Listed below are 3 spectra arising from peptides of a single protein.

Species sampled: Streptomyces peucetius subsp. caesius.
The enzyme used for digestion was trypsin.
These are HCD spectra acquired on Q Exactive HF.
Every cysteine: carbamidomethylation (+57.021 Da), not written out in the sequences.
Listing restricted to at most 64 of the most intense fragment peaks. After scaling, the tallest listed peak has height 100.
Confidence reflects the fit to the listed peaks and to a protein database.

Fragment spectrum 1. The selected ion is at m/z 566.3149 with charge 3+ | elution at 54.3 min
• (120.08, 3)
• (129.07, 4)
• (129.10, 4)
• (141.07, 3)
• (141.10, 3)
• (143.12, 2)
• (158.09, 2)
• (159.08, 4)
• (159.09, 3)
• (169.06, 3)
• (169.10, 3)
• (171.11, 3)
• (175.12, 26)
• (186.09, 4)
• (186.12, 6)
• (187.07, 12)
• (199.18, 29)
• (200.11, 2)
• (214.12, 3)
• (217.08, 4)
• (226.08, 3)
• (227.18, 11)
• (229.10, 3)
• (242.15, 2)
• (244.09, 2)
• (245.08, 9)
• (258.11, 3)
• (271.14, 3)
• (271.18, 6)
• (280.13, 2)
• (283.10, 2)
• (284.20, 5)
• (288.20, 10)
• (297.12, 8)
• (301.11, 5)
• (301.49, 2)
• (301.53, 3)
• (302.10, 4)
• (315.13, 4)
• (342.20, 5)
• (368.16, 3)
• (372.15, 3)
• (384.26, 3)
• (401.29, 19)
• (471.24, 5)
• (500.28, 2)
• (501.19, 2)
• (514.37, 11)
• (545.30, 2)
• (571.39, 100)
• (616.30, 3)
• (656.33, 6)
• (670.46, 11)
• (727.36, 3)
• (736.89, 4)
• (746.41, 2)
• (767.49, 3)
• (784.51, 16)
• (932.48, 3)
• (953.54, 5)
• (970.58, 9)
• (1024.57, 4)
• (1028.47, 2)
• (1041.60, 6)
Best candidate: LLDEGQAGENVGLLLR, probability 0.99
Marked peaks: 129.07 = internal-AG, 143.12 = internal-GL-CO, 158.09 = y1-NH3, 159.08 = internal-EG-CO, 169.06 = internal-EG-H2O, 171.11 = internal-GL, 175.12 = y1, 186.09 = internal-GQ, 186.12 = internal-NV-CO, 187.07 = internal-EG, 199.18 = a2, 200.11 = internal-QA, 214.12 = internal-NV, 217.08 = internal-DE-CO, 226.08 = internal-EN-H2O, 227.18 = b2, 244.09 = internal-EN, 245.08 = internal-DE, 271.14 = internal-NVG, 271.18 = y2-NH3, 283.10 = internal-GEN-H2O, 284.20 = internal-GLL, 288.20 = y2, 297.12 = internal-EGQ-H2O, 301.11 = internal-GEN, 302.10 = internal-DEG, 315.13 = internal-EGQ, 342.20 = b3, 372.15 = internal-AGEN, 384.26 = y3-NH3, 401.29 = y3, 471.24 = b4, 514.37 = y4, 571.39 = y5, 656.33 = b6, 670.46 = y6, 727.36 = b7, 767.49 = y7-NH3, 784.51 = y7, 953.54 = y9-NH3, 970.58 = y9, 1024.57 = y10-NH3, 1041.60 = y10

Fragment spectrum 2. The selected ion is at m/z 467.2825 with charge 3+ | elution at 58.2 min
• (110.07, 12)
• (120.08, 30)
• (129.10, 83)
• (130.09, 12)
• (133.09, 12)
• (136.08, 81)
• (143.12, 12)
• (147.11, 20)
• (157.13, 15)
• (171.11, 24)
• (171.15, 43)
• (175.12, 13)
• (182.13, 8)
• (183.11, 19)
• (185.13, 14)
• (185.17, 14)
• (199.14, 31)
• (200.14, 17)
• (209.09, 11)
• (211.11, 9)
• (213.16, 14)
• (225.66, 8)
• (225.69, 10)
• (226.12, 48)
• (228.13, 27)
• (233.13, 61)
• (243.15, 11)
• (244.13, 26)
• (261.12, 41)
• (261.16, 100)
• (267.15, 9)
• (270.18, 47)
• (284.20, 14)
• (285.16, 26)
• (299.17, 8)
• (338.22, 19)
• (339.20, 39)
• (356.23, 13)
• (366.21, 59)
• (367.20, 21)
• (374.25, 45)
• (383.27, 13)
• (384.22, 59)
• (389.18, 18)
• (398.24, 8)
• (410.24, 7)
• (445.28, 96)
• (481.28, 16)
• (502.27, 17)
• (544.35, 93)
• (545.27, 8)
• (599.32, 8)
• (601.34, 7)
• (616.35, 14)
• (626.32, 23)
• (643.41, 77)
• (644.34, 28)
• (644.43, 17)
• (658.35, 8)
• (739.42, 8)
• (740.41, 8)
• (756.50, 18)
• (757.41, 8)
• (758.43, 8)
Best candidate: QVGVPYIVVALNK, probability 0.99
Marked peaks: 129.10 = y1-H2O, 130.09 = y1-NH3, 136.08 = imm. Y, 143.12 = internal-VA-CO, 147.11 = y1, 157.13 = internal-AL-CO, 171.11 = internal-VA, 171.15 = internal-VV-CO, 185.13 = internal-AL, 185.17 = internal-IV-CO, 199.14 = internal-VV, 200.14 = a2, 211.11 = b2-NH3, 213.16 = internal-IV, 228.13 = b2, 233.13 = internal-PY-CO, 243.15 = y2-H2O, 244.13 = y2-NH3, 261.12 = internal-PY, 261.16 = y2, 267.15 = b3-H2O, 270.18 = internal-VVA, 284.20 = internal-VAL, 285.16 = b3, 299.17 = internal-ALN, 356.23 = y3-H2O, 366.21 = b4-H2O, 367.20 = b4-NH3, 383.27 = internal-IVVA, 384.22 = b4, 398.24 = internal-VALN, 445.28 = y4, 481.28 = b5, 544.35 = y5, 616.35 = a6, 626.32 = b6-H2O, 643.41 = y6, 644.34 = b6, 739.42 = b7-H2O, 756.50 = y7

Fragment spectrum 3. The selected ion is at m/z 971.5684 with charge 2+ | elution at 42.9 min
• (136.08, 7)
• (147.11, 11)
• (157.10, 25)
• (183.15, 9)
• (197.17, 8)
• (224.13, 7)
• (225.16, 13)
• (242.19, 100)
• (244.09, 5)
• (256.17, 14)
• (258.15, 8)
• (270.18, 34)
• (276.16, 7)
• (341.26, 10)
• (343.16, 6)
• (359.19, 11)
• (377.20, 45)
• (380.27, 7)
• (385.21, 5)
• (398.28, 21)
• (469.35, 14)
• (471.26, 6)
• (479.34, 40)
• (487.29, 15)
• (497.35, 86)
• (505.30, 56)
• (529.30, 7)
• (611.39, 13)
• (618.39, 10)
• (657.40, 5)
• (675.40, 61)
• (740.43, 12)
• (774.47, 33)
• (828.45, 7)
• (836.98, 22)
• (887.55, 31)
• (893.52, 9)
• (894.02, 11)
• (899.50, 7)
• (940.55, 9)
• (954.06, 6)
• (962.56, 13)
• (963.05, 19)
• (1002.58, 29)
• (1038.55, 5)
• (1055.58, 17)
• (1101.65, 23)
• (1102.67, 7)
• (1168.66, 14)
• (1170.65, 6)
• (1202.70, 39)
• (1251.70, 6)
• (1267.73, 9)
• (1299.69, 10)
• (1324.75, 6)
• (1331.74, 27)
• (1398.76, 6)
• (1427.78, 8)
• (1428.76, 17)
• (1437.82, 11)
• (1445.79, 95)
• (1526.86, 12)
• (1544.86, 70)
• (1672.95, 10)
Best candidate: GVLKVNETVDIVGIKTEK, probability 0.99
Marked peaks: 147.11 = y1, 157.10 = b2, 242.19 = a3, 244.09 = internal-NE, 258.15 = y2-H2O, 270.18 = b3, 276.16 = y2, 341.26 = internal-VLK, 343.16 = internal-VNE, 359.19 = y3-H2O, 377.20 = y3, 380.27 = b4-H2O, 385.21 = internal-DIVG, 398.28 = b4, 469.35 = a5, 479.34 = b5-H2O, 487.29 = y4-H2O, 497.35 = b5, 505.30 = y4, 611.39 = b6, 618.39 = y5, 675.40 = y6, 740.43 = b7, 774.47 = y7, 836.98 = y15++, 887.55 = y8, 893.52 = y16++, 894.02 = y16++ 13C, 940.55 = b9, 962.56 = prec-H2O++, 963.05 = prec-NH3++, 1002.58 = y9, 1038.55 = b10-NH3, 1055.58 = b10, 1101.65 = y10, 1168.66 = b11, 1202.70 = y11, 1267.73 = b12, 1324.75 = b13, 1331.74 = y12, 1427.78 = y13-H2O, 1428.76 = y13-NH3, 1437.82 = b14, 1445.79 = y13, 1544.86 = y14, 1672.95 = y15

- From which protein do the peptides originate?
  Elongation factor Tu (tuf, A0ABY6ICY7).

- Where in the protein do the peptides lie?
  QVGVPYIVVALNK (127-139), GVLKVNETVDIVGIKTEK (237-254), LLDEGQAGENVGLLLR (268-283).

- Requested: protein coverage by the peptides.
  Coverage 12% (47/397 residues).